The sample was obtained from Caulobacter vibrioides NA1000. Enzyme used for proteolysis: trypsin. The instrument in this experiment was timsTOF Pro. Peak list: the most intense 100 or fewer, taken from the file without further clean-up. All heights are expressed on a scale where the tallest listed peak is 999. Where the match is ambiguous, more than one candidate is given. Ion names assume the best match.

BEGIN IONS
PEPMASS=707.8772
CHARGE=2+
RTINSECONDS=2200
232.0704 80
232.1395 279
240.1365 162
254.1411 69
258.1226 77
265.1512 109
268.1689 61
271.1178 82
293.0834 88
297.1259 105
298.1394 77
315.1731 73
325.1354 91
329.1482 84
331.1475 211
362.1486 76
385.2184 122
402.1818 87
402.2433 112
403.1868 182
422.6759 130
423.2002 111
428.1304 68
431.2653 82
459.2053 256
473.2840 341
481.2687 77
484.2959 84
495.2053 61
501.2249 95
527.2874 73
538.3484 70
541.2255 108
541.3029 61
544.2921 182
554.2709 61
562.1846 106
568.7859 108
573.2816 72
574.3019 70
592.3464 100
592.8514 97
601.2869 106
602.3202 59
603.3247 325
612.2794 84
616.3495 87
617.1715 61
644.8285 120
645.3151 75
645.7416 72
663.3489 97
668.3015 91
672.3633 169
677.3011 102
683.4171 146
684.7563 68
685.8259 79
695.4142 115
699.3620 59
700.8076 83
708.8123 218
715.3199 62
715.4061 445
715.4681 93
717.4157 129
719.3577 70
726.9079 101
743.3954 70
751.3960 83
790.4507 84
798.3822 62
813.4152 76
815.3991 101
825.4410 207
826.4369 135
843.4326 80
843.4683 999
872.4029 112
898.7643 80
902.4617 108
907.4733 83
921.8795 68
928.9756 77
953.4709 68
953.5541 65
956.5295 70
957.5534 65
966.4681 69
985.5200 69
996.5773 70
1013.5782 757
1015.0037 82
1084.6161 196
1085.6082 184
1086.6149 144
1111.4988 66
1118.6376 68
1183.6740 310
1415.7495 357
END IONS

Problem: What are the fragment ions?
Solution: y2 at 232.1395, y4 at 402.2433, y5 at 473.2840, y6 at 602.3202, y7 at 715.4061, y8 at 843.4683, y10 at 1013.5782, y11 at 1084.6161, y12 at 1183.6740, y12++ at 592.3464, y13++ at 672.3633, b2 at 232.0704, b3 at 331.1475, b4 at 402.1818, b5 at 459.2053, b8 at 813.4152, y4-NH3 at 385.2184, y13-H2O++ at 663.3489, b6-H2O at 554.2709, precursor-NH3++ at 699.3620, y12++ isotope at 592.8514

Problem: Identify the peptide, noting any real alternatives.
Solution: AC(+57.02)VAGLQLEAGIGR
Est. probability: 99%
Lower-ranked matches: n/a

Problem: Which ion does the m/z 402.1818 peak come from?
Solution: The ion observed at m/z 402.1818 is b4. It represents the first 4 residues (ACVA), charge 1+.